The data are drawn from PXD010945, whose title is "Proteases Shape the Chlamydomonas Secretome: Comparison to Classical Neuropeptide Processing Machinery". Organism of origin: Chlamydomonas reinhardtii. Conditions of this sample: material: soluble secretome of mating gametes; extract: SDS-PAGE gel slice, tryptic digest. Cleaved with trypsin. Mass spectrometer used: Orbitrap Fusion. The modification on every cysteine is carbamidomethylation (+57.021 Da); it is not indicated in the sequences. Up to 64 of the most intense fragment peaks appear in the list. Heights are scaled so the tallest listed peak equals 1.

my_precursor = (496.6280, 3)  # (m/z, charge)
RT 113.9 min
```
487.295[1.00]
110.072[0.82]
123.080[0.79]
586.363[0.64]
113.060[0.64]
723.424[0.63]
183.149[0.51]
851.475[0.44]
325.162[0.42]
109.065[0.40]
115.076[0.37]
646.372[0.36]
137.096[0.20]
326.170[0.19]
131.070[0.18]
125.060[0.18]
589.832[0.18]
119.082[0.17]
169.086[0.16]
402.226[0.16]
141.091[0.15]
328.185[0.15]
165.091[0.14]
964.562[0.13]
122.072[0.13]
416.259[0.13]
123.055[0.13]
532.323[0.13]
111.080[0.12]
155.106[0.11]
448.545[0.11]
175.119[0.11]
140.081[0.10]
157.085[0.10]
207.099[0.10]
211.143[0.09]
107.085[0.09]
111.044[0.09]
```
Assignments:
175.119 y1
416.259 y4
487.295 y5
586.363 y6
723.424 y7
851.475 y8
964.562 y9
532.323 y10^2
589.832 y11^2
646.372 y12^2
183.149 int. PL-CO
211.143 int. PL
326.170 int. PLD
328.185 int. LDV
110.072 H immonium
Sequences that fit:
1. VPLDVLQHVAAGLR	0.99
PTMs: none
Elemental formula: C67H114N20O18
Calculated mass: 1486.8620 Da
Precursor error: +0.1 ppm
Intensity explained: 52%
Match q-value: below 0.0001
Protein's organism: Chlamydomonas reinhardtii
Precursor neutral mass: 1486.862 Da